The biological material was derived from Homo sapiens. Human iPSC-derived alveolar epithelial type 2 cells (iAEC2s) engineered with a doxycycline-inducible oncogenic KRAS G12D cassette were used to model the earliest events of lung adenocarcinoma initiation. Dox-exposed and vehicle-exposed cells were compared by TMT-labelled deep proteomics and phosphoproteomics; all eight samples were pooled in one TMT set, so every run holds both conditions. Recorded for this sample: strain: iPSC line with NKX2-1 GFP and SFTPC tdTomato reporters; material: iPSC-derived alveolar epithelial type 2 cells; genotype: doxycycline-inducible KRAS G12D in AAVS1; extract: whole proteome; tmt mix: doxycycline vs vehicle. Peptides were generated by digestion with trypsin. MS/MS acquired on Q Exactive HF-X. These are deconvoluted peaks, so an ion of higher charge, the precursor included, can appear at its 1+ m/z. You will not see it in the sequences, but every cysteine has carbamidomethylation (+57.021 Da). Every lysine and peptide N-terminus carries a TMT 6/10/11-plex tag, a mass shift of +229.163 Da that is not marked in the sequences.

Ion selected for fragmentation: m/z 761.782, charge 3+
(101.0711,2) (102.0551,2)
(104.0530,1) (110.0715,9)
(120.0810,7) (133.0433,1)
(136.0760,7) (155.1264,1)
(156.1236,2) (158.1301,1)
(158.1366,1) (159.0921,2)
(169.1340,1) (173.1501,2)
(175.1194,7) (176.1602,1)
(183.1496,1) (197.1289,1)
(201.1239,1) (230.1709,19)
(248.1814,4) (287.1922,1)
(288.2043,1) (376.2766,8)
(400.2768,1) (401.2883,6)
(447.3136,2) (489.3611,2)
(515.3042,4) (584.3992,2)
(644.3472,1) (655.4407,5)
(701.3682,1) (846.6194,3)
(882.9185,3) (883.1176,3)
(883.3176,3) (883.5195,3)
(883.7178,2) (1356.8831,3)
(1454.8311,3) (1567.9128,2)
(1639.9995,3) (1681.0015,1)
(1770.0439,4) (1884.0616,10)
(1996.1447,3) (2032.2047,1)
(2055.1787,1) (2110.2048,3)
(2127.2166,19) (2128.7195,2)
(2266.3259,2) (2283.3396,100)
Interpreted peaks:
| m/z | ion |
|---|---|
| 175.1194 | y(1) |
| 288.2043 | y(2) |
| 401.2883 | y(3) |
| 1356.8831 | y(10) |
| 1639.9995 | y(13) |
| 1884.0616 | y(15) |
| 287.1922 | b(1) |
| 400.2768 | b(2) |
| 515.3042 | b(3) |
| 644.3472 | b(4) |
| 701.3682 | b(5) |
| 1454.8311 | b(10) |
| 1567.9128 | b(11) |
| 1681.0015 | b(12) |
| 1996.1447 | b(15) |
| 2283.3396 | precursor |
| 102.0551 | imm E |
| 230.1709 | intact tag |
Proposed sequence: GIDEGPEGLKLISDIIR
How sure: 99%
Modifications: only the fixed ones | Calculated monoisotopic mass: 2282.3251 Da | Cleavages seen: 12 of 16 | Protein: Glycerol-3-phosphate dehydrogenase 1-like protein (GPD1L, Q8N335) | Residues: 123-139 | Organism: Homo sapiens | Neutral mass: 2282.324 Da | Residues whose order the peaks leave open: P6-E7, G8-K10, S13-D14